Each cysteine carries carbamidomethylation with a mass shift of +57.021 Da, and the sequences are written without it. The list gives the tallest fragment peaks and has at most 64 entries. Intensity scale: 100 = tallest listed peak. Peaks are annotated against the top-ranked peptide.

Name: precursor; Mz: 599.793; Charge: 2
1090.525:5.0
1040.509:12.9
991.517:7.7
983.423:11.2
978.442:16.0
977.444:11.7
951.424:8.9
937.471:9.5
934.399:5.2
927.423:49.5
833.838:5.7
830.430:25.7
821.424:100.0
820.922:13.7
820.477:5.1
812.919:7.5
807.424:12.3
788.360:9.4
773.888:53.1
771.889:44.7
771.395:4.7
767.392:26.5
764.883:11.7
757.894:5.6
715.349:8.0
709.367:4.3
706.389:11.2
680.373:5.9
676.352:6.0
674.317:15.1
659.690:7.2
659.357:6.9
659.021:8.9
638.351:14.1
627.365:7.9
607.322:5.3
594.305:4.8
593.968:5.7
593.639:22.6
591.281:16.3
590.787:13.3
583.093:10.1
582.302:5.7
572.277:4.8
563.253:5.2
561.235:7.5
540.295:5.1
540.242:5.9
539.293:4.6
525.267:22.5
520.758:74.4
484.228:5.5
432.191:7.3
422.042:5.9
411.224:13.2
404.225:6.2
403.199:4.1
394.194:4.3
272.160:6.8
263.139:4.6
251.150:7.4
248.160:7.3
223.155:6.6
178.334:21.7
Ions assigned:
  248.160 y2 +TK
  411.224 y3 +Y
  525.267 y4 +N
  638.351 y5 +L
  767.392 y6 +E
  927.423 y7 +C
  1040.509 y8 +L
  520.758 y8^2
  272.160 b3 +SAL
  432.191 b4 +C
  561.235 b5 +E
  674.317 b6 +L
  788.360 b7 +N
  951.424 b8 +Y
  394.194 y3-NH3
  934.399 b8-NH3
  590.787 prec-H2O^2
  591.281 prec-NH3^2
Likeliest peptide: SALCELNYTK (very strong)
Theoretical neutral mass: 1197.5700 Da
Matched intensity: 36%
Bonds covered: 7 of 9
Protein match: Probable malate:quinone oxidoreductase 1 (mqo1, P65421)
Taxon: Staphylococcus aureus
Cleavage: one end was not made by the enzyme
Order not shown by the fragments: S1-A2, T9-K10

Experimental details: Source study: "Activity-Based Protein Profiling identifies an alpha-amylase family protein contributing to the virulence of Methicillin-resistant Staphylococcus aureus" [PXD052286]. The sample derives from Staphylococcus aureus. Sample details: strain: USA300 JE2; material: cells; medium: tryptic soy agar with 100 mM MgCl2; time: 24 h growth; extract: streptavidin enrichment of probe-labelled proteins. The peptides come from proteins digested with trypsin. The mass spectrometer used was LTQ Orbitrap, with CID as the fragmentation method.